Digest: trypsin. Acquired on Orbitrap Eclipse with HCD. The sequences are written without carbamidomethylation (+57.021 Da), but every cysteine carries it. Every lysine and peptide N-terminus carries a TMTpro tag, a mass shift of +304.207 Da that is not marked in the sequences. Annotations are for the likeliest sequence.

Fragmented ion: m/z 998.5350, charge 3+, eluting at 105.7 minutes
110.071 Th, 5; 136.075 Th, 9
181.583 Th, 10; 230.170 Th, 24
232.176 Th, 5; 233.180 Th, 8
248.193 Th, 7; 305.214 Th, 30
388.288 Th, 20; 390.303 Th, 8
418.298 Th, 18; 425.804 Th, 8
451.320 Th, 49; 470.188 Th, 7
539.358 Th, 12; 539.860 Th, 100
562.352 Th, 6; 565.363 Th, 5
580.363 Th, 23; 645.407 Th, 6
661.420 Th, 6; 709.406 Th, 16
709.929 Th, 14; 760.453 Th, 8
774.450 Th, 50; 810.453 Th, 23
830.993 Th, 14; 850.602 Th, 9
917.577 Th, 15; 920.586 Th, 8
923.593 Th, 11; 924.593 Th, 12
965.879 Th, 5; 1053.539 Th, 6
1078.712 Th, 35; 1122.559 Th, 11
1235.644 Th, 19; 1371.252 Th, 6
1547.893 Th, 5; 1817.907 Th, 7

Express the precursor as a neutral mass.
2992.583 Da [(m/z − 1.00728) × 3].

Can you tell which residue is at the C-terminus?
K, that is, lysine.

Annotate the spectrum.
451.320  y1
580.363  y2
709.406  y3
810.453  y4
1053.539  y6
418.298  b1
850.602  b2
425.804  b2++
1078.712  b4
539.860  b4++
645.407  b6++
709.929  b7++
1547.893  b8
774.450  b8++
830.993  b9++
562.352  y2-H2O
1122.559  y7-H3PO4
1235.644  y8-H3PO4
1817.907  y13-H3PO4
390.303  a1
965.879  precursor-H3PO4+++
470.188  internal PNEE
661.420  internal KLD
305.214  tag ion

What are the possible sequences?
1. IKLDPNEEILS[+79.9663]NETEEK, probability 99%

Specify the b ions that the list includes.
b1, b2, b4, b6, b7, b8 and b9.

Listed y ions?
y1, y2, y3, y4 and y6.

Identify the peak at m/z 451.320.
Ion y1 is the peak at m/z 451.320: the last residue (K), charge 1+.